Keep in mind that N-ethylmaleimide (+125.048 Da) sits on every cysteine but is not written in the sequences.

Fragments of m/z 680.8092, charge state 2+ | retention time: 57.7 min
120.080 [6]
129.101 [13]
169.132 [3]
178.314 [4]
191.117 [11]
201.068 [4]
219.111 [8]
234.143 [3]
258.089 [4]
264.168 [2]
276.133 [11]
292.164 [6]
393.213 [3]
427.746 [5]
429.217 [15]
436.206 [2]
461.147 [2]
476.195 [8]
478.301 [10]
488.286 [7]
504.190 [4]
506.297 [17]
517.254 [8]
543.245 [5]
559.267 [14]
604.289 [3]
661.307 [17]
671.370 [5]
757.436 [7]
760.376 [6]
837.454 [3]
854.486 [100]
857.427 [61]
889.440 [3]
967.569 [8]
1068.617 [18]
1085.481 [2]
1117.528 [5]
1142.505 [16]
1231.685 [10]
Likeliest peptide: AFGCPVGSPMNR (high, 99%)
Monoisotopic mass: 1359.6064 Da
Intensity explained: 41%
Backbone bonds with an ion: 7 of 11
Residues whose order the peaks leave open: A1-F2, P9-R12
Assignments:
120.080  immonium F
191.117  a2
219.111  b2
276.133  b3
429.217  y8^2+
476.195  a4
504.190  b4
517.254  y4
543.245  y9^2+
604.289  y5
661.307  y6
760.376  y7
857.427  y8
1085.481  y9
1142.505  y10
Probable second peptide in the scan: KYTIPPPQLFR (2+, m/z 680.39): b2 292.164, b3 393.213, b4 506.297, y6 757.436, y7 854.486, y8 967.569, y9 1068.617, y10 1231.685

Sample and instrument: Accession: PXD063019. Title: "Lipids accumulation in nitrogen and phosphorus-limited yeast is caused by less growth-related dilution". The study covers Yarrowia lipolytica and Rhodotorula toruloides. Proteins were subjected to digestion with trypsin. For these spectra the fragmentation method was HCD.